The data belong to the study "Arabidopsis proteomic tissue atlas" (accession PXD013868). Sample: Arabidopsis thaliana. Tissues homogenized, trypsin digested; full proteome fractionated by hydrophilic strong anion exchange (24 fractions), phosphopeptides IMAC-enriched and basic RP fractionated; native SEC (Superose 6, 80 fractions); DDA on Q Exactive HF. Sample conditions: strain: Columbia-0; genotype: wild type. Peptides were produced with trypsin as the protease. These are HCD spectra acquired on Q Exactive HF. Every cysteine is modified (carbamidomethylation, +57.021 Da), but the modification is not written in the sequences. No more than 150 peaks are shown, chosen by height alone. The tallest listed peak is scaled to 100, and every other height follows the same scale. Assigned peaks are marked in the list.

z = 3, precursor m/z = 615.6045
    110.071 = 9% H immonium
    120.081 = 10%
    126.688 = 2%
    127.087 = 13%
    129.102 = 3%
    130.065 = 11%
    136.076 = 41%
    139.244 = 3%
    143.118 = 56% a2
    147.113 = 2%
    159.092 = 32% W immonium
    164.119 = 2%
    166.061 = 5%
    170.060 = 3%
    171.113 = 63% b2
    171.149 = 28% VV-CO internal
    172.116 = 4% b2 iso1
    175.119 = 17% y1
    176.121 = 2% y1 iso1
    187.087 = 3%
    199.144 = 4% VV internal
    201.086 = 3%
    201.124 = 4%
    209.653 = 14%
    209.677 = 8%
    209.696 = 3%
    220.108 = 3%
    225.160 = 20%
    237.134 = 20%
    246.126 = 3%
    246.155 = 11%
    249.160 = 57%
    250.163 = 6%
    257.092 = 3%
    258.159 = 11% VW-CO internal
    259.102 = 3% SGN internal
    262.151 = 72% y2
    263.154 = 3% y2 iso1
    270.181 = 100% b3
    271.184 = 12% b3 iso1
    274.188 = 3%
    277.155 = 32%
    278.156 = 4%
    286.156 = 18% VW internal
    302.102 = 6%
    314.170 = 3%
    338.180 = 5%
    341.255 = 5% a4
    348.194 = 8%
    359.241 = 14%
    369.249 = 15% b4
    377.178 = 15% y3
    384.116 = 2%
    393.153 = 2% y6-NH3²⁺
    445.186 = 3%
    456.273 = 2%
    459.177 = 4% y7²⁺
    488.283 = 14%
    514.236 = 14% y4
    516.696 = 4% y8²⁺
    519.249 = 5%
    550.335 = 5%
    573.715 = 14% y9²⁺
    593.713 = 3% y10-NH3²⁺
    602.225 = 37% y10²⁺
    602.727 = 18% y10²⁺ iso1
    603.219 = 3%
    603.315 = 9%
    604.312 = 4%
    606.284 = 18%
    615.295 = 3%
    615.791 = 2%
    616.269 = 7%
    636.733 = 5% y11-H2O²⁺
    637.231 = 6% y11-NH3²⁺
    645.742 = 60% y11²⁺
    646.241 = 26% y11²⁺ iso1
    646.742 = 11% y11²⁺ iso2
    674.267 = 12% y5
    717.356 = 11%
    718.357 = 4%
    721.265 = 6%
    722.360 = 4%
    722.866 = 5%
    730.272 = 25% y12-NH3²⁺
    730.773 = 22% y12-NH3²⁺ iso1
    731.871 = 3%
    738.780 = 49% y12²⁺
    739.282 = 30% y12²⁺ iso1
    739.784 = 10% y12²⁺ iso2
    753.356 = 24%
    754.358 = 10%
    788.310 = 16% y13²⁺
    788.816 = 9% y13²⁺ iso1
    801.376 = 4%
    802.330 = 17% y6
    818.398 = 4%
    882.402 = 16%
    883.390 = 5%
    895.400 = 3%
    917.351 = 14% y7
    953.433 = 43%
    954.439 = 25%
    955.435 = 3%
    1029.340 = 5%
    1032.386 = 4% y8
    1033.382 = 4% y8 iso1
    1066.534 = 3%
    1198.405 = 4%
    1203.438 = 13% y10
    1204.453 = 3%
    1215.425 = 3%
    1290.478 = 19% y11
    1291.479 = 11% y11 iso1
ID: GIVVWSGNDDQCHDSR, 99%
Precursor mass error: +0.5 ppm; Explained intensity: 61%; Measured neutral mass: 1843.792 Da; Stretches of unproven order: G1-I2